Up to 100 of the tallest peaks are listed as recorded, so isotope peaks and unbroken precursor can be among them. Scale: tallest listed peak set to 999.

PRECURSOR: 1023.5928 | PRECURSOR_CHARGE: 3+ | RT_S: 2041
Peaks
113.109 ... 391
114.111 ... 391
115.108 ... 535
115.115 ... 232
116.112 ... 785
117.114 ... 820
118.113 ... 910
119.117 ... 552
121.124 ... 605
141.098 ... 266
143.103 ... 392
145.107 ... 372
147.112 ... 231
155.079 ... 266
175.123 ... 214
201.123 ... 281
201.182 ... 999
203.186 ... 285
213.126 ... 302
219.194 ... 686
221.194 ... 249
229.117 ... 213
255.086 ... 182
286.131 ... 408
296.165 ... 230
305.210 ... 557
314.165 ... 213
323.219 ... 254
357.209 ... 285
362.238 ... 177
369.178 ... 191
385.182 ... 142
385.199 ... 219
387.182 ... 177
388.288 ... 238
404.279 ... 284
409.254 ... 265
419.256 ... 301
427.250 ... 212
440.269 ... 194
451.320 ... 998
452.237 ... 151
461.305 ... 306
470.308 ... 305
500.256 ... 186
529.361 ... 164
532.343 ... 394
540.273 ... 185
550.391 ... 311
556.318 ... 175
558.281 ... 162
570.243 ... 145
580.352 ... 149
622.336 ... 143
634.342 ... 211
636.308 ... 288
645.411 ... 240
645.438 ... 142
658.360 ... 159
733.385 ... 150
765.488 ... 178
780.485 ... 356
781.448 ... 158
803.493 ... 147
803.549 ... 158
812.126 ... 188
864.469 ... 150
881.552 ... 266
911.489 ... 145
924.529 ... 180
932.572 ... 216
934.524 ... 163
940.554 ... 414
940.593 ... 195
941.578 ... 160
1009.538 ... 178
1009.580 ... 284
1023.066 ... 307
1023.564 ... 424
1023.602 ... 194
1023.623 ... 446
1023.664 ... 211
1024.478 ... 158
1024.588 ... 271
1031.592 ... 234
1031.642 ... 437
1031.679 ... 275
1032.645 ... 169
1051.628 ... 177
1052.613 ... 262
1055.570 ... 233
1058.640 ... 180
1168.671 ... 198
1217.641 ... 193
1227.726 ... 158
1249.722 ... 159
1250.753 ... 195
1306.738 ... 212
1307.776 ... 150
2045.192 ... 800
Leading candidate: VETGVLK[iTRAQ8plex]PGMVVTFGPTGLTTEVK[iTRAQ8plex] [probable]
Precursor error: +3.7 ppm
Share of listed intensity explained: 30%
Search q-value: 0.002
Ion assignments: 113.11 reporter, 114.11 reporter, 115.11 reporter, 115.12 reporter, 116.11 reporter, 117.11 reporter, 118.11 reporter, 119.12 reporter, 201.12 a2, 229.12 b2, 369.18 b4-H2O, 387.18 b4, 451.32 y1, 550.39 y2, 780.49 y4, 1009.58 b17 2+, 1031.64 b7, 1032.65 b7 13C, 1051.63 y7, 1168.67 b9-NH3, 1249.72 y9, 1306.74 y10

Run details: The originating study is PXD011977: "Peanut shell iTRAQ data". Sample: Arachis hypogaea. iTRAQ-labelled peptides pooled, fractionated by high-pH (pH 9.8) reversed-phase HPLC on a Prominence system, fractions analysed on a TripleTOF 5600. Experimental condition: run type: fraction series; material: shell; extract: high-pH reversed-phase peptide fraction; itraq channels: mixed treatment conditions. Proteolytic enzyme: trypsin. Spectra from TripleTOF 5600.